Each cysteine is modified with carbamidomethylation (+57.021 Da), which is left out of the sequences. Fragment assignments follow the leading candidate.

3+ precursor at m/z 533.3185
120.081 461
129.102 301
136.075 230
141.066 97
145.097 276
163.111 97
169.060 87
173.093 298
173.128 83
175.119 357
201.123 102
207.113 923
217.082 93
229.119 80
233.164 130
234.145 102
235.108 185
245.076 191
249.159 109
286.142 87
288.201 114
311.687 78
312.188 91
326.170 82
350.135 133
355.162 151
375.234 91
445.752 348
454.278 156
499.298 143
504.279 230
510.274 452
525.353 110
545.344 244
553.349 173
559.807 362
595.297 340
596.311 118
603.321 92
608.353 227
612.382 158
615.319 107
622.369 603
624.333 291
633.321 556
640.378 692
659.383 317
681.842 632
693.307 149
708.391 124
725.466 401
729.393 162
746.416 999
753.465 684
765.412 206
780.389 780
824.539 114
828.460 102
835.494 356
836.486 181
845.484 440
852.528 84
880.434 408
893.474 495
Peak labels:
175.12  y1+
288.20  y2+
311.69  b6-H2O++
454.28  b4+
525.35  a5+
545.34  y5+
553.35  b5+
612.38  a6+
622.37  b6-H2O+
640.38  b6+
659.38  y6+
725.47  a7+
729.39  y7-NH3+
746.42  y7+
753.47  b7+
824.54  a8+
828.46  y8-NH3+
835.49  b8-NH3+
845.48  y8+
852.53  b8+
Match: RLPSVSIVSNGSLIR (confidence 0.99)
Chemical formula: C69H124N22O21; Calculated monoisotopic mass: 1596.9311 Da; Error: +1.6 ppm; Bond coverage: 9 of 14; From protein: S-adenosylmethionine-dependent nucleotide dehydratase RSAD2 (RSAD2, Q8WXG1); Position in protein: 148-162; Neutral mass: 1596.934 Da

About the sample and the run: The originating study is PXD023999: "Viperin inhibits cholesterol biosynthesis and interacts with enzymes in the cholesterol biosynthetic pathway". The sample was taken from Homo sapiens. Digestion of the proteins employed trypsin. Instrument: Orbitrap Fusion, HCD.